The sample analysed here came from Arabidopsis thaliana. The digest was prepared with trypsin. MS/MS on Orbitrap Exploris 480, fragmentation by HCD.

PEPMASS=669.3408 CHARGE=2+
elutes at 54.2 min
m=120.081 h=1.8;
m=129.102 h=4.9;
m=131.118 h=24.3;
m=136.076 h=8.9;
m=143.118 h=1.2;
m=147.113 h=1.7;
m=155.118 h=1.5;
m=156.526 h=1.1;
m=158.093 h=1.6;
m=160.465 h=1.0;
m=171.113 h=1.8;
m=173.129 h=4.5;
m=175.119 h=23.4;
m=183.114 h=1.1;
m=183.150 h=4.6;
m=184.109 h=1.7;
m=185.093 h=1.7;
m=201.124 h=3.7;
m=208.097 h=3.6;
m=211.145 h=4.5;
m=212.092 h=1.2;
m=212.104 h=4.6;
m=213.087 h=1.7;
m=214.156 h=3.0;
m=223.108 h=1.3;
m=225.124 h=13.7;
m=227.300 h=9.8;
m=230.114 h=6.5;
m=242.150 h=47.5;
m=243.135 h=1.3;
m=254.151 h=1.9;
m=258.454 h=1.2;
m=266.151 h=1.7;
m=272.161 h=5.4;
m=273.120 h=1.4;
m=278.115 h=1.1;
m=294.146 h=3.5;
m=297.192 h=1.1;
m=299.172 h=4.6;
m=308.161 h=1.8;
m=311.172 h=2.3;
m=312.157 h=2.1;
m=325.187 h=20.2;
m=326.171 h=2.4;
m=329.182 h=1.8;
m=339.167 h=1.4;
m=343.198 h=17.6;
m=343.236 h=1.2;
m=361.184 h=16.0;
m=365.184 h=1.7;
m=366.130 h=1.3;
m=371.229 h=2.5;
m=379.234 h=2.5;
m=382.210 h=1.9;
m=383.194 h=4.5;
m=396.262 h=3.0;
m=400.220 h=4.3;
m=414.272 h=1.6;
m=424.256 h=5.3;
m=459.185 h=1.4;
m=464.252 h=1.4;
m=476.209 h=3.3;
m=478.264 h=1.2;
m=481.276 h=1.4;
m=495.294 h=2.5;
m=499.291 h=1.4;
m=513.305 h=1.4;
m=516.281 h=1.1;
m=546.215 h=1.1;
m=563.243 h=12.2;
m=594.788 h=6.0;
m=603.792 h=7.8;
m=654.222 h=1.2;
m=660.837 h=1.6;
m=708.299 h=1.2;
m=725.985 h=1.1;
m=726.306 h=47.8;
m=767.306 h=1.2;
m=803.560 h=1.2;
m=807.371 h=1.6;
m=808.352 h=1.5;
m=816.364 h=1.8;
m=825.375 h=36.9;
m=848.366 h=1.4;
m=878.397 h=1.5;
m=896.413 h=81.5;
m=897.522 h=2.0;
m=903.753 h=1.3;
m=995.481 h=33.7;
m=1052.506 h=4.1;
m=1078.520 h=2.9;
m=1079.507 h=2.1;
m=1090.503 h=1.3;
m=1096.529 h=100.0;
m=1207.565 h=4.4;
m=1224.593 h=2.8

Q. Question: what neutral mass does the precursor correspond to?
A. Taking the proton mass 1.00728 off the m/z and then multiplying by 2 gives 1336.667 Da.

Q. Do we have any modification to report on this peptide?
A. No, nothing to report.

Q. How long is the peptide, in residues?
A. 12 residues long.

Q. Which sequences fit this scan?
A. IQTVAVYSDADR [secure, 99%]

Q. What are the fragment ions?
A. {"136.08": "imm Y", "143.12": "int. VA-28", "158.09": "y(1)-17", "171.11": "int. VA", "173.13": "int. TV-28", "175.12": "y(1)", "183.11": "int. TV-18", "201.12": "int. TV", "212.10": "int. QT-18", "214.16": "a(2)", "225.12": "b(2)-17", "230.11": "int. QT", "242.15": "b(2)", "254.15": "int. TVA-18", "272.16": "int. TVA", "273.12": "y(2)-17", "311.17": "int. QTV-18", "325.19": "b(3)-18", "326.17": "b(3)-17", "329.18": "int. QTV", "343.20": "b(3)", "361.18": "y(3)", "366.13": "int. YSD", "371.23": "int. TVAV", "400.22": "int. QTVA", "424.26": "b(4)-18", "459.19": "y(4)-17", "476.21": "y(4)", "495.29": "b(5)-18", "513.31": "b(5)", "546.22": "y(5)-17", "563.24": "y(5)", "603.79": "y(11)-18^2", "708.30": "y(6)-18", "726.31": "y(6)", "807.37": "y(7)-18", "808.35": "y(7)-17", "825.38": "y(7)", "878.40": "y(8)-18", "896.41": "y(8)", "995.48": "y(9)", "1078.52": "y(10)-18", "1079.51": "y(10)-17", "1096.53": "y(10)", "1207.57": "y(11)-17", "1224.59": "y(11)"}

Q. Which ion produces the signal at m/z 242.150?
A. Assignment for m/z 242.150: b(2), i.e. the first 2 residues (IQ), charge 1+.

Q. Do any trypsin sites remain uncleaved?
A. Zero missed sites.